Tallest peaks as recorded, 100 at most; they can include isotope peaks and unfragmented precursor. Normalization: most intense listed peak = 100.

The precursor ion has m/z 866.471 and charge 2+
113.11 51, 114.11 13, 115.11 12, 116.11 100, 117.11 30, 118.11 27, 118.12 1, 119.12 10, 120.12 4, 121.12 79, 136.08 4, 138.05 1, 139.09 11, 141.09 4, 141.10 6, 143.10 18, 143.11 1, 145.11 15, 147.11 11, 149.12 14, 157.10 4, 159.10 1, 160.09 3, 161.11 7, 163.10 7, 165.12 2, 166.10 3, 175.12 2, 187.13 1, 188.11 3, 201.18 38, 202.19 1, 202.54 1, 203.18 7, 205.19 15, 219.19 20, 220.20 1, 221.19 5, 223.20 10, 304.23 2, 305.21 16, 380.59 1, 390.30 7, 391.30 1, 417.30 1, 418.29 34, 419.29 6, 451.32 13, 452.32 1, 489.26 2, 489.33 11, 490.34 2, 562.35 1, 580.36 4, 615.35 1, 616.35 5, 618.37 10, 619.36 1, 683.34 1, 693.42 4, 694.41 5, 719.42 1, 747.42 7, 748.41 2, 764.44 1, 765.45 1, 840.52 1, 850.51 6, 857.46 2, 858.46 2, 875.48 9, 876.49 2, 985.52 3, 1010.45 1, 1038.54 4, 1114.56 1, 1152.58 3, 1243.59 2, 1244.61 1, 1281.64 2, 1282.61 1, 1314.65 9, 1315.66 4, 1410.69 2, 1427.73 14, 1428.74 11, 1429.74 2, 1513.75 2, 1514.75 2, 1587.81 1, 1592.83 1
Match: (itraq8)-IAEEQYNEK(itraq8)
Confidence in the match: 0.99
PTMs: an iTRAQ 8-plex tag on the N-terminus and an iTRAQ 8-plex tag on K9
Monoisotopic mass: 1730.9300 Da
Explained intensity: 64%
Bonds covered: 8 of 8
Taxon: Acanthochromis polyacanthus
Neutral mass: 1730.927 Da
Order not shown by the fragments: none
Labelled peaks: reporter at 113.11; reporter at 114.11; reporter at 115.11; reporter at 116.11; reporter at 117.11; reporter at 118.11; reporter at 118.12; reporter at 119.12; reporter at 120.12; reporter at 121.12; Y immonium at 136.08; cleaved tag at 305.21; a1 at 390.30; b1 at 418.29; b1 iso1 at 419.29; y1 at 451.32; y1 iso1 at 452.32; b2 at 489.33; b2 iso1 at 490.34; y2-18 at 562.35; y2 at 580.36; b3 at 618.37; y3 at 694.41; a4 at 719.42; b4 at 747.42; y4 at 857.46; b5-17 at 858.46; b5 at 875.48; b5 iso1 at 876.49; y5 at 985.52; b6 at 1038.54; y6 at 1114.56; b7 at 1152.58; y7 at 1243.59; b8 at 1281.64; y8 at 1314.65; y8 iso1 at 1315.66

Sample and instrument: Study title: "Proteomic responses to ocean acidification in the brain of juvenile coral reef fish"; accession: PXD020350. The sample under study is from Acanthochromis polyacanthus. Recorded for this sample: material: whole brain; time: juvenile, 5 weeks old; extract: protein, tryptic peptides, SCX fractionated; mixed channels: control and elevated CO2 (short-term, long-term, inter-generational) for sensitive and tolerant parental phenotypes. Cleaved with trypsin. Spectrometer: Q Exactive HF.